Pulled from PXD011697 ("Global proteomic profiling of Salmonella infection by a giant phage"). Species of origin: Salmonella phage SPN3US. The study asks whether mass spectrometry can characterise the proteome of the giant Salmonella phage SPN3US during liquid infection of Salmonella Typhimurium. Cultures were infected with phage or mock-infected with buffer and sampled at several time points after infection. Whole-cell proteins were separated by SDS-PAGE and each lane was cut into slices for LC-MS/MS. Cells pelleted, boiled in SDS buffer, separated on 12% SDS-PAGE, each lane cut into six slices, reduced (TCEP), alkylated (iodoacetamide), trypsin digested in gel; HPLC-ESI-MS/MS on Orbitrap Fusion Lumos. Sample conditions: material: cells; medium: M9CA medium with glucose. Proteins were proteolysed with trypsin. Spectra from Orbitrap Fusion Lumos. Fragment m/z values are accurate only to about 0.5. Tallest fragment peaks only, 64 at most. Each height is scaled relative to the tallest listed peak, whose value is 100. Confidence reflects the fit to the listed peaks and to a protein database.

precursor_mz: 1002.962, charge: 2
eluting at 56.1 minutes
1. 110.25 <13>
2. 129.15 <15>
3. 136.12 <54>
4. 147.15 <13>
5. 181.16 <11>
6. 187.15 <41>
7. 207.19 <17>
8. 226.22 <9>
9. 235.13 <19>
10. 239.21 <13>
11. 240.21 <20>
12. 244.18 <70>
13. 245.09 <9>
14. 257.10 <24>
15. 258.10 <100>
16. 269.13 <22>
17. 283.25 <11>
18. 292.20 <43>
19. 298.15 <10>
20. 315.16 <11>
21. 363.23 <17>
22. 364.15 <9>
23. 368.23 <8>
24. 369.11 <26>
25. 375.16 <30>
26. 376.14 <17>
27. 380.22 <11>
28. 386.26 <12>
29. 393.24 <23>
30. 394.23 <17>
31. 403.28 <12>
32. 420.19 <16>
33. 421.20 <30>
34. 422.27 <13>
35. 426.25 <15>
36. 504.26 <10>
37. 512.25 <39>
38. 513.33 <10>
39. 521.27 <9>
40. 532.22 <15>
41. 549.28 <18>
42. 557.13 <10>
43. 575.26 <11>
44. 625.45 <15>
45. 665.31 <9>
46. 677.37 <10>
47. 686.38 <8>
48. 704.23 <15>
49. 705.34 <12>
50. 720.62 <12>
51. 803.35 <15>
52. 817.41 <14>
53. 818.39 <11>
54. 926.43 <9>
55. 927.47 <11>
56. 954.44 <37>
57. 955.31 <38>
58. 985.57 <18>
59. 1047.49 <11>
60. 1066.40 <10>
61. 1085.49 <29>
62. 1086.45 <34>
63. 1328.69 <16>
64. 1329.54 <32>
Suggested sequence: GEAYQQPGQYEEIHMPK [99%]
Mods: none
Monoisotopic mass: 2003.9047 Da
Share of listed intensity explained: 42%
Bonds covered: 10 of 16
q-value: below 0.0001
Measured neutral mass: 2003.909 Da
Interpreted peaks:
1. 110.25 <13> <none>
2. 129.15 <15> <y1-H2O>
3. 136.12 <54> <imm Y>
4. 147.15 <13> <y1>
5. 181.16 <11> <none>
6. 187.15 <41> <b2>
7. 207.19 <17> <none>
8. 226.22 <9> <y2-H2O>
9. 235.13 <19> <none>
10. 239.21 <13> <none>
11. 240.21 <20> <none>
12. 244.18 <70> <y2>
13. 245.09 <9> <none>
14. 257.10 <24> <none>
15. 258.10 <100> <b3>
16. 269.13 <22> <none>
17. 283.25 <11> <none>
18. 292.20 <43> <none>
19. 298.15 <10> <none>
20. 315.16 <11> <none>
21. 363.23 <17> <none>
22. 364.15 <9> <none>
23. 368.23 <8> <none>
24. 369.11 <26> <none>
25. 375.16 <30> <y3>
26. 376.14 <17> <none>
27. 380.22 <11> <none>
28. 386.26 <12> <none>
29. 393.24 <23> <a4>
30. 394.23 <17> <none>
31. 403.28 <12> <none>
32. 420.19 <16> <none>
33. 421.20 <30> <b4>
34. 422.27 <13> <none>
35. 426.25 <15> <none>
36. 504.26 <10> <none>
37. 512.25 <39> <y4>
38. 513.33 <10> <y4 isotope>
39. 521.27 <9> <a5>
40. 532.22 <15> <b5-NH3>
41. 549.28 <18> <b5>
42. 557.13 <10> <none>
43. 575.26 <11> <none>
44. 625.45 <15> <y5>
45. 665.31 <9> <none>
46. 677.37 <10> <b6>
47. 686.38 <8> <none>
48. 704.23 <15> <none>
49. 705.34 <12> <none>
50. 720.62 <12> <none>
51. 803.35 <15> <a8>
52. 817.41 <14> <none>
53. 818.39 <11> <none>
54. 926.43 <9> <none>
55. 927.47 <11> <none>
56. 954.44 <37> <none>
57. 955.31 <38> <none>
58. 985.57 <18> <none>
59. 1047.49 <11> <none>
60. 1066.40 <10> <none>
61. 1085.49 <29> <none>
62. 1086.45 <34> <none>
63. 1328.69 <16> <y11>
64. 1329.54 <32> <none>